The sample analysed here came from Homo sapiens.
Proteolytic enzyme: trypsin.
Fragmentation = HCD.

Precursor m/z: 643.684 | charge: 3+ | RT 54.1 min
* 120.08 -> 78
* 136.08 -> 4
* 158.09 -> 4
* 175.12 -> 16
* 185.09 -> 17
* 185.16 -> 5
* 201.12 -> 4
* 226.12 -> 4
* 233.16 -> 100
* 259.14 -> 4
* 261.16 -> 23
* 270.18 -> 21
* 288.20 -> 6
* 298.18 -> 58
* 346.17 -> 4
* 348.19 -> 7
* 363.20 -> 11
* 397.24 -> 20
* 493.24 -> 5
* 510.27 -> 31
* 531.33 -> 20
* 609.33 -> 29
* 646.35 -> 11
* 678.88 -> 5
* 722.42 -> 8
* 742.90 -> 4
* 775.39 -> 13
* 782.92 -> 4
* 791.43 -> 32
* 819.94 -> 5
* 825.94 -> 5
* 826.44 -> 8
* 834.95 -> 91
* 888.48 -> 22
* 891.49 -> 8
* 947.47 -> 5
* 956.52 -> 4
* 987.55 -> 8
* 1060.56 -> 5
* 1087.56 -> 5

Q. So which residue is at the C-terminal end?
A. Residue: arginine (R).

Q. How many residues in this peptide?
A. Length: 16 residues.

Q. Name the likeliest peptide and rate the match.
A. FISPQLRMSFIVFSTR
Chance of being right: 0.99

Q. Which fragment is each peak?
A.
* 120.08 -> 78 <imm(F)>
* 136.08 -> 4 <n/a>
* 158.09 -> 4 <y1-NH3>
* 175.12 -> 16 <y1>
* 185.09 -> 17 <SP internal>
* 185.16 -> 5 <n/a>
* 201.12 -> 4 <IS internal>
* 226.12 -> 4 <PQ internal>
* 233.16 -> 100 <a2>
* 259.14 -> 4 <y2-NH3>
* 261.16 -> 23 <b2>
* 270.18 -> 21 <n/a>
* 288.20 -> 6 <n/a>
* 298.18 -> 58 <ISP internal>
* 346.17 -> 4 <y3-NH3>
* 348.19 -> 7 <b3>
* 363.20 -> 11 <y3>
* 397.24 -> 20 <n/a>
* 493.24 -> 5 <y4-NH3>
* 510.27 -> 31 <y4>
* 531.33 -> 20 <n/a>
* 609.33 -> 29 <y5>
* 646.35 -> 11 <n/a>
* 678.88 -> 5 <y11++>
* 722.42 -> 8 <y6>
* 742.90 -> 4 <y12++>
* 775.39 -> 13 <n/a>
* 782.92 -> 4 <y13-NH3++>
* 791.43 -> 32 <y13++>
* 819.94 -> 5 <n/a>
* 825.94 -> 5 <y14-H2O++>
* 826.44 -> 8 <y14-NH3++>
* 834.95 -> 91 <y14++>
* 888.48 -> 22 <n/a>
* 891.49 -> 8 <y15++>
* 947.47 -> 5 <n/a>
* 956.52 -> 4 <y8>
* 987.55 -> 8 <n/a>
* 1060.56 -> 5 <b9>
* 1087.56 -> 5 <y9>

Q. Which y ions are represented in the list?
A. y1, y3, y4, y5, y6, y8, y9, y11, y12, y13, y14 and y15.

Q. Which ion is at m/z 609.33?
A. The annotation at m/z 609.33 is y5, which stands for the last 5 residues (VFSTR), charge 1+.

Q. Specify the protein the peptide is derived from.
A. Anthrax toxin receptor 1 (ANTXR1, Q9H6X2), residues 73 to 88.

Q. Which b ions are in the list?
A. b2, b3 and b9.